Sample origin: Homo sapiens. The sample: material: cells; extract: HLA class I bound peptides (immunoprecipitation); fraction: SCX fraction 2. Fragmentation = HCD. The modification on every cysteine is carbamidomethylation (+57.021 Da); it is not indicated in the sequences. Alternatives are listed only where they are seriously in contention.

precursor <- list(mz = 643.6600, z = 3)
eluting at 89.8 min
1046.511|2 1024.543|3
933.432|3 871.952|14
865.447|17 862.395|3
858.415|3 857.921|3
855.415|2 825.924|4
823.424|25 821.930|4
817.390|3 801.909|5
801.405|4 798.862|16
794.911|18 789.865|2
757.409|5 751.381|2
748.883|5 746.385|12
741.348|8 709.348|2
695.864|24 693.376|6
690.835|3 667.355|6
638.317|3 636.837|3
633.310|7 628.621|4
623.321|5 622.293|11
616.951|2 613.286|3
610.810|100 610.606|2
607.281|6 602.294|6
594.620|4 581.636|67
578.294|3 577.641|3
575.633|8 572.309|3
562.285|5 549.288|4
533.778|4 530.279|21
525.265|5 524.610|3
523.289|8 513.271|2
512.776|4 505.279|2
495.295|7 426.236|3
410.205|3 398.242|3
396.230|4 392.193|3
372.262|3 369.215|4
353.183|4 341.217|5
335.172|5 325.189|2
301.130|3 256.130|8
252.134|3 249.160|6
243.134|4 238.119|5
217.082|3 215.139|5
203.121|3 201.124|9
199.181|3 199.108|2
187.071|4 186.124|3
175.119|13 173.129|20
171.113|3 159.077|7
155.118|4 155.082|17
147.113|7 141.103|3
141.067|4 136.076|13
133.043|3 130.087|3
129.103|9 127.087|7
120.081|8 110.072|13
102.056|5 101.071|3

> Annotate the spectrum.
imm. E at 102.056 | a2 at 159.077 | y1 at 175.119 | b2 at 187.071 | internal PGP at 252.134 | a3 at 256.130 | internal GLPG at 325.189 | y7-NH3^2 at 335.172 | internal PGPT at 353.183 | internal PTGL at 369.215 | internal PGPTG at 410.205 | internal PGPTGL at 523.289 | y11-NH3^2 at 525.265 | y11^2 at 533.778 | y18^3 at 549.288 | y12^2 at 562.285 | y19^3 at 581.636 | y13-NH3^2 at 602.294 | y13^2 at 610.810 | y14^2 at 667.355 | y15^2 at 695.864 | b8 at 709.348 | y16^2 at 746.385 | y17^2 at 794.911 | y18^2 at 823.424 | y9-NH3 at 855.415 | y19^2 at 871.952

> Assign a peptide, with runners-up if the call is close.
- GEPGPTGLPGPPGERGGPGSR (confident)